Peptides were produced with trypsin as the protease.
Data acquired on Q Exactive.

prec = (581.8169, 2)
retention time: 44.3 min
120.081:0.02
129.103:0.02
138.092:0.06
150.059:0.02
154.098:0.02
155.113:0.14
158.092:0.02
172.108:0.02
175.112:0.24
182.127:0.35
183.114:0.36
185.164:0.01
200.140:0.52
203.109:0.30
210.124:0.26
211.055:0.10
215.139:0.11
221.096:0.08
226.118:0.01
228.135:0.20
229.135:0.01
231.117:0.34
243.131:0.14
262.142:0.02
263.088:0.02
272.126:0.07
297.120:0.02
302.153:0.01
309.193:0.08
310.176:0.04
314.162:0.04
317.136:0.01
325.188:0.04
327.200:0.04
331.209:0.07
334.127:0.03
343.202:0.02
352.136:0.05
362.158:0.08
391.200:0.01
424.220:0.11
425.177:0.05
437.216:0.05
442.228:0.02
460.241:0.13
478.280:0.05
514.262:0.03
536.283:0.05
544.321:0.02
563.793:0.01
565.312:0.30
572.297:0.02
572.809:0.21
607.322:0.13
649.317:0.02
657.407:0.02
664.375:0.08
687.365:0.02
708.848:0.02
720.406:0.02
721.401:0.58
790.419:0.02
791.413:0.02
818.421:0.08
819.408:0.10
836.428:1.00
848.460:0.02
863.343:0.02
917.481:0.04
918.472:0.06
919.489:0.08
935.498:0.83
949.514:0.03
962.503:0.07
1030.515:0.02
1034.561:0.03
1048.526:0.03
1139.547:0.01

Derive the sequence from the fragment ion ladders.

The precursor sits at m/z 581.8169 with charge 2+, so the neutral mass is 1161.619 Da.

The y series goes from the C-terminus, and its starting value is water plus a proton (19.018):
y(n) 331.209: +312.191 = a gap consistent with R + R
y(n) 478.280: +147.071 = F
y(n) 565.312: +87.032 = S
y(n) 664.375: +99.063 = V
y(n) 721.401: +57.026 = G
y(n) 836.428: +115.027 = a gap consistent with D
y(n) 935.498: +99.070 = V
y(n) 1034.561: +99.063 = V
MH+ exceeds the last y ion by 128.07, corresponding to Q

Beginning at a proton (1.007), read the b ions from the N-terminus:
b2 228.135: +227.128 = a gap that may be A + R, or L/I + N, or Q + V (this step gives no order)
b3 327.200: +99.065 = V
b4 442.228: +115.028 = a gap consistent with D

Combined: QVV<gap 115.028>GVSF<gap 312.191>. These steps give only the mass of each gap.

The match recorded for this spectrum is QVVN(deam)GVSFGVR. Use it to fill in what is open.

115.028: N(deam), 115.027 by calculation
312.191: GVR, 312.191 by calculation
Total: 1161.614 Da calculated, 1161.619 Da from the precursor.

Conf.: near certain
Fragment matches: 836.428 -> y8 | 935.498 -> y9 | 721.401 -> y7 | 200.140 -> a2 | 565.312 -> y5 | 210.124 -> b2-H2O | 572.809 -> p-H2O^2+ | 228.135 -> b2 | 424.220 -> b4-H2O | 819.408 -> y8-NH3 | 818.421 -> y8-H2O | 309.193 -> b3-H2O | 664.375 -> y6 | 272.126 -> internal VN(deam)G | 331.209 -> y3 | 918.472 -> y9-NH3 | 478.280 -> y4 | 310.176 -> b3-NH3 | 917.481 -> y9-H2O | 327.200 -> b3 | 1034.561 -> y10 | 120.081 -> imm. F | 442.228 -> b4 | 158.092 -> y1-NH3 | 391.200 -> internal GVSF